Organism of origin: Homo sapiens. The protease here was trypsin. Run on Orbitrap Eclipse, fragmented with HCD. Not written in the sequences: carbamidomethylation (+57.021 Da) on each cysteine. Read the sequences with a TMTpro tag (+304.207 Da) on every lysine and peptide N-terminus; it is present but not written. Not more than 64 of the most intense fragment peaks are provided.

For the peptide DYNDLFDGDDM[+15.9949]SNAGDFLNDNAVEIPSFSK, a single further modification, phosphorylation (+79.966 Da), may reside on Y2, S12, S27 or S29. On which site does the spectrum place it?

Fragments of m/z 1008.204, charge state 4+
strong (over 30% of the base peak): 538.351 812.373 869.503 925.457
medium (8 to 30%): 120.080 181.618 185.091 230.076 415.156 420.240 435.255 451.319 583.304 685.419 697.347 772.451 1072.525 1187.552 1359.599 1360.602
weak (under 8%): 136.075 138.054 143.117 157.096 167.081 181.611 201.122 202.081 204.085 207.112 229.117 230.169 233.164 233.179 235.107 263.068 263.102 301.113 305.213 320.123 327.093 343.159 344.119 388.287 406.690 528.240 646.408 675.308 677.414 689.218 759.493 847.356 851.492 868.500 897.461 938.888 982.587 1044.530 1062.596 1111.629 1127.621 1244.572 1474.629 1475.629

S12, not Y2, is consistent with b4 at 812.373, b5 at 925.457 and b6 at 1072.525. Fits S12, not S27: y5^2 at 435.255, y4 at 772.451 and y5 at 869.503. The ion evidence from y2 at 538.351, y3 at 685.419 and y5 at 869.503 matches a modified S12 and not a modification on S29. The modification lies on S12, hence DYNDLFDGDDM[+15.9949]S[+79.9663]NAGDFLNDNAVEIPSFSK.

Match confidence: very high
Explained peaks:
- 869.503: y5
- 812.373: b4
- 538.351: y2
- 925.457: b5
- 451.319: y1
- 1072.525: b6
- 120.080: imm F
- 420.240: b1
- 1187.552: b7
- 685.419: y3
- 772.451: y4
- 435.255: y5^2
- 697.347: b3
- 415.156: internal NDNA
- 230.076: internal ND
- 1360.602: b9 isotope
- 1359.599: b9
- 185.091: internal PS
- 583.304: b2
- 157.096: internal PS-CO
- 167.081: internal PS-H2O
- 305.213: cleaved tag
- 301.113: internal DNA
- 344.119: internal NDN
- 1475.629: b10 isotope
- 1474.629: b10
- 229.117: internal DL
- 1244.572: b8
- 851.492: y5-H2O
- 1044.530: a6
- 136.075: imm Y
- 982.587: y6
- 897.461: a5
- 1111.629: y7
- 263.102: internal FD
- 207.112: internal SF-CO
- 235.107: internal SF
- 343.159: internal NDL
- 201.122: internal DL-CO
- 320.123: internal FDG
- 202.081: internal ND-CO
- 263.068: internal DM[+15.9949]